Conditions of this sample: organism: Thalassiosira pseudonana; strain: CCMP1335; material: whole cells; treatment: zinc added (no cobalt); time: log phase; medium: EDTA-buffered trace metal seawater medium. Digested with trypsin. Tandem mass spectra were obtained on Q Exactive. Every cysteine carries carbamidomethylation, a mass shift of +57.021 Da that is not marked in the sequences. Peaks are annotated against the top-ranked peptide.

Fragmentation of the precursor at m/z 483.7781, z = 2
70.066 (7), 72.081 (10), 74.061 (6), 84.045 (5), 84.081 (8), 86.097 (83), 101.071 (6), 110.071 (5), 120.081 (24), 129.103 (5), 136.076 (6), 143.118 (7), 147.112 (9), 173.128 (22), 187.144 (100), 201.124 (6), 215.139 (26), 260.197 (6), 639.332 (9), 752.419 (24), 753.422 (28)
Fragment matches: 147.112 -> y1 +K, 260.197 -> y2 +L, 639.332 -> y5 +ESY, 752.419 -> y6 +I, 215.139 -> b2 +TL, 129.103 -> y1-H2O, 74.061 -> a1, 187.144 -> a2, 84.045 -> immonium E-H2O, 84.081 -> immonium K-NH3, 86.097 -> immonium L/I, 136.076 -> immonium Y
Best hit: TLIESYLK
Probability correct: 0.95
Close rivals: n/a
Intensity explained: 71%
Bonds covered: 4 of 7